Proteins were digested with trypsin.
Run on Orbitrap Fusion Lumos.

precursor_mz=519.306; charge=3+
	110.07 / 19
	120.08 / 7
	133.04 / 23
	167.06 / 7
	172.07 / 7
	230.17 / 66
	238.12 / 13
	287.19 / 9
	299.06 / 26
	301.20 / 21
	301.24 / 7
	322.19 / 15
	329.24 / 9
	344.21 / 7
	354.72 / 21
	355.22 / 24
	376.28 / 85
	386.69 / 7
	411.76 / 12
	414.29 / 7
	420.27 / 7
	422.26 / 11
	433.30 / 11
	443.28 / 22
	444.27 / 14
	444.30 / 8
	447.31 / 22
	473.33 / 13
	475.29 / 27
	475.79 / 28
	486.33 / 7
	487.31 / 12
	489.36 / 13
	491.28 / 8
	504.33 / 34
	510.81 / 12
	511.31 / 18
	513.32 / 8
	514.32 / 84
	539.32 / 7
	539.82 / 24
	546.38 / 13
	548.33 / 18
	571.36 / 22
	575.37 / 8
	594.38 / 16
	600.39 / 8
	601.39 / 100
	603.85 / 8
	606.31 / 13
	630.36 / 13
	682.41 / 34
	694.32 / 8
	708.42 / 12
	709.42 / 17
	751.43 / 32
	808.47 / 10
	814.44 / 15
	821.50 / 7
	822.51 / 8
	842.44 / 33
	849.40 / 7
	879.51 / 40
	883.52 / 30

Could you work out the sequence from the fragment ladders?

Precursor at m/z 519.306 and 3+, hence neutral mass 1554.896 Da.

y series read C-terminus first; origin at water plus a proton (19.018):
y1 376.28: +357.26 = K(+229.16)
y2 504.33: +128.05 = Q
y3 601.39: +97.06 = P
What is left from the last y ion to MH+: 954.51 = a gap that this step does not resolve

b series read N-terminus first; origin at a proton (1.007):
b1 344.21: +343.20 = N with the terminal +229.16
b2 443.28: +99.07 = V
b3 514.32: +71.04 = A
b5 682.41: +168.09 = a gap that could be A + P
b6 842.44: +160.03 = C(+57.02)

Given the precursor mass, the b ion at 842.44 and the y ion at 601.39 break bonds that are 113.08 apart: L/I

Partial sequence: (+229.16)-NVA(168.09 Da)C(+57.02)LPQK(+229.16). Any L could be I.

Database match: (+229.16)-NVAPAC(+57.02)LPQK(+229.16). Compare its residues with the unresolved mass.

168.09 = PA (calculated 168.090)
Calculated mass 1554.896 Da; observed 1554.896 Da.

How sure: secure
Interpreted peaks: 133.04 -> immonium C(cam), 230.17 -> cleaved tag, 301.20 -> y3++, 344.21 -> b1, 376.28 -> y1, 443.28 -> b2, 486.33 -> a3, 487.31 -> y2-NH3, 504.33 -> y2, 514.32 -> b3, 601.39 -> y3, 682.41 -> b5, 814.44 -> a6, 842.44 -> b6